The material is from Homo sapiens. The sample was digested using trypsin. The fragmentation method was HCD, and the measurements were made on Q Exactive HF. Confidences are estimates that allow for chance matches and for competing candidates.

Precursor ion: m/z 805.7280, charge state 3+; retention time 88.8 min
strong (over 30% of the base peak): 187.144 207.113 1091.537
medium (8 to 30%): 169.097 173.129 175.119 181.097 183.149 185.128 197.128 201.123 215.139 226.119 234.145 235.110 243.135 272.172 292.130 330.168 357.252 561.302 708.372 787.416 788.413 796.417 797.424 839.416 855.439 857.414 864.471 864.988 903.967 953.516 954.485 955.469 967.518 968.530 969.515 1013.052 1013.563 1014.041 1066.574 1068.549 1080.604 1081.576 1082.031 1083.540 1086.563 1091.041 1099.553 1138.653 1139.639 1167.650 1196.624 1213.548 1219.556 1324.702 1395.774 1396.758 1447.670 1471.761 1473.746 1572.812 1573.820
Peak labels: a2 at 207.113, y2 at 234.145, b2 at 235.110, b3 at 292.130, y5 at 561.302, y6 at 708.372, y7 at 855.439, y15^2+ at 903.967, y8 at 968.530, y19-H2O^2+ at 1082.031, y9 at 1083.540, y19^2+ at 1091.041, b19^2+ at 1091.537, y10 at 1196.624, b11 at 1219.556, y11 at 1324.702, b13 at 1447.670, y12 at 1471.761, y13 at 1572.812, y13 iso1 at 1573.820
Candidate sequences:
1. AYGETSPHTFQLDLFFNNVSK, 99%
Modified residues: none; Theoretical neutral mass: 2414.1543 Da; Explained intensity: 41%; Cleavages seen: 13 of 20; Protein's organism: Homo sapiens; Measured neutral mass: 2414.162 Da